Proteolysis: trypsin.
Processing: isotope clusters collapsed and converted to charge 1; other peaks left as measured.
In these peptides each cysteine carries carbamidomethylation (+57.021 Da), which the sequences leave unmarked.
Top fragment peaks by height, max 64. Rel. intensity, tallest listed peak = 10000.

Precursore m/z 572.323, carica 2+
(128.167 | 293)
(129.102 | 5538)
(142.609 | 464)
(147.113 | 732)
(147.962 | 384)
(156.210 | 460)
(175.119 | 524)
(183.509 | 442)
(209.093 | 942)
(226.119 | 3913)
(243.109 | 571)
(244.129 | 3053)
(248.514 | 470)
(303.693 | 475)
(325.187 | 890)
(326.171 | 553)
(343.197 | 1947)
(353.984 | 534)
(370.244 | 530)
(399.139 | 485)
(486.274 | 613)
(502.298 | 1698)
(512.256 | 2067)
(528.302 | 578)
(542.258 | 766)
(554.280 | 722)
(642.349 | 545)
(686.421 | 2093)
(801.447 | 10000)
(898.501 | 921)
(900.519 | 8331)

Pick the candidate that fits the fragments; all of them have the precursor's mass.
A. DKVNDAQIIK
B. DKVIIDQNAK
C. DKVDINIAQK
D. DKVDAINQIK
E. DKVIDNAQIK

D fits best. In terms of matched b and y ions, the counts are 5 for A, 5 for B, 6 for C, 8 for D and 5 for E.

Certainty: 99%
Fragment annotation:
129.102: y1-H2O+
147.113: y1+
226.119: b2-H2O+
243.109: internal NQ
244.129: b2+
325.187: b3-H2O+
326.171: b3-NH3+
343.197: b3+
370.244: y3-H2O+
502.298: y4+
642.349: b6+
686.421: y6+
801.447: y7+
900.519: y8+